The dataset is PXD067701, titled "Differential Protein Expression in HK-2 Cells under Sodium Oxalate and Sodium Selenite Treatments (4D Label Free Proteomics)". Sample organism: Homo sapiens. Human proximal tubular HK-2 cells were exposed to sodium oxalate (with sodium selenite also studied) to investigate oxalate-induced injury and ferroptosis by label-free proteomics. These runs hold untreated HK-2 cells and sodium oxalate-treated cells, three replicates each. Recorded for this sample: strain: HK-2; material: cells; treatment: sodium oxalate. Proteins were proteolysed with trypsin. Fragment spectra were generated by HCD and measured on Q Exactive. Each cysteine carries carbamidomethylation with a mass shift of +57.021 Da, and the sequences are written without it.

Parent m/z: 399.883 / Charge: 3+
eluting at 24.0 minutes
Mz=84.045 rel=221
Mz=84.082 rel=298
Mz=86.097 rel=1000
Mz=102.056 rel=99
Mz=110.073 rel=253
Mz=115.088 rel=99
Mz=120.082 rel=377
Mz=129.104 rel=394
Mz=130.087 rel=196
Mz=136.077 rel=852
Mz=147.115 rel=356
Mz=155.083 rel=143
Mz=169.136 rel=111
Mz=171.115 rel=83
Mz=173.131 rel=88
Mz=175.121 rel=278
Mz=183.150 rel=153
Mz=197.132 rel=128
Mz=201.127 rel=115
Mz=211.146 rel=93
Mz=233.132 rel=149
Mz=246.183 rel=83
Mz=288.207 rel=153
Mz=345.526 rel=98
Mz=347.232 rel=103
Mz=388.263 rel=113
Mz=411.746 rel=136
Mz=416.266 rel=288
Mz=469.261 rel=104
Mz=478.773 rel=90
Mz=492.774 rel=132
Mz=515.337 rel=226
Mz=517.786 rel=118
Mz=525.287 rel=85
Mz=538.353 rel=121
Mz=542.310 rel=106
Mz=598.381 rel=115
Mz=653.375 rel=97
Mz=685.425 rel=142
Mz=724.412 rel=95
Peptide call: YPDHFHLLR
Posterior probability: 0.99
Not ruled out: none
Mods: none | Explained intensity: 48% | Bond coverage: 7 of 8 | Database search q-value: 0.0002 | Source protein: Serine/threonine-protein phosphatase 5 (PPP5C, P53041) | Termini: one end was not made by the enzyme | Stretches of unproven order: H6-L7
Labelled peaks:
Mz=84.045 rel=221 annotation=?
Mz=84.082 rel=298 annotation=?
Mz=86.097 rel=1000 annotation=imm(L/I)
Mz=102.056 rel=99 annotation=?
Mz=110.073 rel=253 annotation=imm(H)
Mz=115.088 rel=99 annotation=?
Mz=120.082 rel=377 annotation=imm(F)
Mz=129.104 rel=394 annotation=?
Mz=130.087 rel=196 annotation=?
Mz=136.077 rel=852 annotation=imm(Y)
Mz=147.115 rel=356 annotation=?
Mz=155.083 rel=143 annotation=?
Mz=169.136 rel=111 annotation=?
Mz=171.115 rel=83 annotation=?
Mz=173.131 rel=88 annotation=?
Mz=175.121 rel=278 annotation=y(1)
Mz=183.150 rel=153 annotation=?
Mz=197.132 rel=128 annotation=?
Mz=201.127 rel=115 annotation=?
Mz=211.146 rel=93 annotation=?
Mz=233.132 rel=149 annotation=a(2)
Mz=246.183 rel=83 annotation=?
Mz=288.207 rel=153 annotation=y(2)
Mz=345.526 rel=98 annotation=y(8)^3
Mz=347.232 rel=103 annotation=?
Mz=388.263 rel=113 annotation=?
Mz=411.746 rel=136 annotation=y(6)^2
Mz=416.266 rel=288 annotation=?
Mz=469.261 rel=104 annotation=y(7)^2
Mz=478.773 rel=90 annotation=?
Mz=492.774 rel=132 annotation=?
Mz=515.337 rel=226 annotation=?
Mz=517.786 rel=118 annotation=y(8)^2
Mz=525.287 rel=85 annotation=?
Mz=538.353 rel=121 annotation=y(4)
Mz=542.310 rel=106 annotation=?
Mz=598.381 rel=115 annotation=?
Mz=653.375 rel=97 annotation=?
Mz=685.425 rel=142 annotation=y(5)
Mz=724.412 rel=95 annotation=?